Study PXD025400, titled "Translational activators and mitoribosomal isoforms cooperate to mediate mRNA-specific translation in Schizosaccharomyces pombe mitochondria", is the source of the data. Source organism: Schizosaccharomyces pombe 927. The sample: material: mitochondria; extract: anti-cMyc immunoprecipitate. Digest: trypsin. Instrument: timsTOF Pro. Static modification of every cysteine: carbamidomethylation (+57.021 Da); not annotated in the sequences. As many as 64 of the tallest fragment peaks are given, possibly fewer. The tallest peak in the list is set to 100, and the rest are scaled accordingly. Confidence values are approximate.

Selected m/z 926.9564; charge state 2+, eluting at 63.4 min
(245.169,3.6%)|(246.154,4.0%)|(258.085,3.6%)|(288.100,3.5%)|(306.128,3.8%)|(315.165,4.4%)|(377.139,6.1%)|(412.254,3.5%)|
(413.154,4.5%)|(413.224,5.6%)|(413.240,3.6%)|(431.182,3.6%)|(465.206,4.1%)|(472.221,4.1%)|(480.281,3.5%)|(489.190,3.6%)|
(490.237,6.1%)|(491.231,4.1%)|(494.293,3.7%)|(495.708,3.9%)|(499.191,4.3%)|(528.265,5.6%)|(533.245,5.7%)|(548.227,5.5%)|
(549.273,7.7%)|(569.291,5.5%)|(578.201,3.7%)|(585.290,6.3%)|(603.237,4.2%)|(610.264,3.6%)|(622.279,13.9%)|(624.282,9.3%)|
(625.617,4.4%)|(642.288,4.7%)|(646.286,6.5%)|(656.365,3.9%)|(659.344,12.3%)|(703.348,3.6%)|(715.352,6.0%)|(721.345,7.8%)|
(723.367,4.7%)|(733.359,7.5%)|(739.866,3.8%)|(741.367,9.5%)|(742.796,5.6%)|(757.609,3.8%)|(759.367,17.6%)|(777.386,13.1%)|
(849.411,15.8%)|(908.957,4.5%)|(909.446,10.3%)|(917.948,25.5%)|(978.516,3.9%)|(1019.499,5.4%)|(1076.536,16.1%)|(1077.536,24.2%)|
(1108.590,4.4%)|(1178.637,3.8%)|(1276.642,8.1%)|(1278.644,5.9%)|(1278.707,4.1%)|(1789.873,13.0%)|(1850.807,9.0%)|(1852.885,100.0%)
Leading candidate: LGTSMSTVGGLQVSGDTSR
Estimated confidence: probable
Competing matches: none found
Modified residues: none
Elemental formula: C74H129N23O30S
Calculated monoisotopic mass: 1851.8996 Da
Bond coverage: 7 of 18
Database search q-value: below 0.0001
From protein: Uncharacterized J domain-containing protein C63.03 (SPCC63.03, Q9Y7T0)
Organism: Schizosaccharomyces pombe
Measured neutral mass: 1851.898 Da
Stretches of unproven order: L1-M5, T7-V8, G10-L11, S14-R19
Identified fragments:
QVS internal 315.165
b(5)-H2O+ 472.221
b(5)+ 490.237
y(6)+ 622.279
y(7)-H2O+ 703.348
y(7)+ 721.345
b(8)-H2O+ 759.367
b(8)+ 777.386
y(8)+ 849.411
precursor-H2O++ 917.948
y(10)+ 1019.499
y(11)+ 1076.536
y(13)+ 1276.642